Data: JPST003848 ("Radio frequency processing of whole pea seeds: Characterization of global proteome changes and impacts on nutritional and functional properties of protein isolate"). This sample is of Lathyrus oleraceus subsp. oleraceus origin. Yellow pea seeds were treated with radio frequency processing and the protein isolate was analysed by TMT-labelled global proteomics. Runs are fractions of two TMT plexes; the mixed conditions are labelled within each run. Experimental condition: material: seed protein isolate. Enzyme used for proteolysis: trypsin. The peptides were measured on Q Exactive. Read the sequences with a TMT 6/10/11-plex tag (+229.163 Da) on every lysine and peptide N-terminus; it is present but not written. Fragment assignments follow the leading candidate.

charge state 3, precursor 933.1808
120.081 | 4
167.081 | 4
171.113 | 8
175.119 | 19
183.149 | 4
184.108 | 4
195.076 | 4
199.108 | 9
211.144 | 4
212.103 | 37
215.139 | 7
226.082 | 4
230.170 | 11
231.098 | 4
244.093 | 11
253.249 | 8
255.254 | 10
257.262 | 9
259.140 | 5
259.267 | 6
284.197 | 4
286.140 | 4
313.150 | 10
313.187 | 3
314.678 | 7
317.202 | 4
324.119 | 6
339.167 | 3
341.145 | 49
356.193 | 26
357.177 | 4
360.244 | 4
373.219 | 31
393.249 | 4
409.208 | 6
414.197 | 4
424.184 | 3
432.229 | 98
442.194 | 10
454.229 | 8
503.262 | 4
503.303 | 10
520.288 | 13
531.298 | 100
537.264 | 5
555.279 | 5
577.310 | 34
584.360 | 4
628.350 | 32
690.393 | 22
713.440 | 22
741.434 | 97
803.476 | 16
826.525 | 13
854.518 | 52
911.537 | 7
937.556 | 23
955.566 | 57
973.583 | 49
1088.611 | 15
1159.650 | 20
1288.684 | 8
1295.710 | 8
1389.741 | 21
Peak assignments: 120.08 F immonium; 171.11 internal-GL; 175.12 y1; 183.15 internal-PI-CO; 184.11 internal-PN-CO; 199.11 internal-TP; 211.14 internal-PI; 212.10 internal-PN; 215.14 internal-IT; 226.08 internal-NE-H2O; 230.17 whole tag; 231.10 internal-TE; 244.09 internal-NE; 259.14 y2-NH3; 284.20 internal-GLL; 286.14 internal-DGL; 313.15 internal-TPN; 317.20 b1; 339.17 internal-NEL-H2O; 341.15 internal-PNE; 356.19 y3-NH3; 357.18 internal-NEL; 373.22 y3; 432.23 b2; 442.19 internal-TPNE; 454.23 internal-PNEL; 503.26 y4-NH3; 503.30 a3; 520.29 y4; 531.30 b3; 555.28 internal-PNELT; 577.31 y5; 628.35 b4; 690.39 y6; 713.44 a5; 741.43 b5; 803.48 y7; 826.53 a6; 854.52 b6; 937.56 b7-H2O; 955.57 b7; 973.58 y9; 1088.61 y10; 1159.65 y11; 1288.68 y12; 1295.71 b10; 1389.74 y13
Suggested sequence: SDVPIITPNELTEADGLLLGFPTR
Confidence: 99%
PTMs: only the fixed ones
Theoretical neutral mass: 2796.5112 Da
Precursor mass error: +3.3 ppm
From protein: NAD(P)H dehydrogenase (quinone) (KIW84_072770, A0A9D4VPG2)
Residues: 59-82
Taxon: Pisum sativum
Measured neutral mass: 2796.521 Da
Residues the ladder does not order: P8-E10, G16-L17, P22-T23